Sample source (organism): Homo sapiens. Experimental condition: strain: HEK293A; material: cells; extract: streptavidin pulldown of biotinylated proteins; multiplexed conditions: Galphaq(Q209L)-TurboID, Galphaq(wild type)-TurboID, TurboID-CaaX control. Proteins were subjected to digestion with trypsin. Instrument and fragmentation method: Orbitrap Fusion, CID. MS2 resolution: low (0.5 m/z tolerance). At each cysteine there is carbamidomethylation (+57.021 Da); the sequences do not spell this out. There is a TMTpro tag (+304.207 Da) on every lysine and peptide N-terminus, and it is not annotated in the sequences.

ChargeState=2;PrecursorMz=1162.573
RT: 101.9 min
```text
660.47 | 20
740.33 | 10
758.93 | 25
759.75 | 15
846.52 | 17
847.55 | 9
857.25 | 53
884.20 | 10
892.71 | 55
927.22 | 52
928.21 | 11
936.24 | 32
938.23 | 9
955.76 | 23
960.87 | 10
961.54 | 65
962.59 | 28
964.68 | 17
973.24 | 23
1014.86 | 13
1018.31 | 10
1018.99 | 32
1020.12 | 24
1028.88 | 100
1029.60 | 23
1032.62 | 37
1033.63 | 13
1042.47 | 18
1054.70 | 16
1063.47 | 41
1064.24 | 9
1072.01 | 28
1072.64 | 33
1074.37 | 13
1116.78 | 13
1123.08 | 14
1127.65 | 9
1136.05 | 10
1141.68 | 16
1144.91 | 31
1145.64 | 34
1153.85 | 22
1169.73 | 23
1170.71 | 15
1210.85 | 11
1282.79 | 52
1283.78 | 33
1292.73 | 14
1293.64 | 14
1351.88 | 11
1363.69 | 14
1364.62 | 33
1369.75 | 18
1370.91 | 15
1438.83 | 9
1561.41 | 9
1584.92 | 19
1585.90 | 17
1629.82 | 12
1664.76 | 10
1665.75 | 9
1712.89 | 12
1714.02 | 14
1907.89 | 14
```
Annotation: 740.33 y(7) | 1042.47 y(10) +SSQ | 1292.73 y(12) +HL | 1363.69 y(13) +A | 1664.76 y(16) +GED | 660.47 b(3) +LLE | 846.52 b(5) +GE | 961.54 b(6) +D | 1032.62 b(7) +A | 1169.73 b(8) +H | 1282.79 b(9) +L | 1369.75 b(10) +S | 1584.92 b(12) +SQ | 1712.89 b(13) +Q | 857.25 b(13)^2 | 892.71 b(14)^2 +A | 936.24 b(15)^2 +S | 964.68 b(16)^2 +G | 1028.88 b(17)^2 +Q | 1351.88 b(10)-H2O | 1438.83 b(11)-H2O | 1141.68 a(8) | 1153.85 precursor-H2O^2 | 847.55 b(5)+i | 962.59 b(6)+i | 1033.63 b(7)+i | 1170.71 b(8)+i | 1283.78 b(9)+i | 1293.64 y(12)+i | 1370.91 b(10)+i | 1585.90 b(12)+i | 1665.75 y(16)+i | 1714.02 b(13)+i
Possible identities:
1. LLEGEDAHLSSQQASGQSY: 99%
Modified residues: only the fixed ones; Chemical formula: C92[13C]7H155N25[15N]2O37; Theoretical neutral mass: 2323.1253 Da; Intensity explained: 57%; Bonds covered: 13 of 18; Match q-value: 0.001; Protein match: Keratin, type I cytoskeletal 16 (KRT16, P08779); Residues: 420-438; Species: Homo sapiens; Measured neutral mass: 2323.131 Da; Termini: one end was not made by the enzyme; Stretches of unproven order: L1-E3, G4-E5, S11-Q12, S18-Y19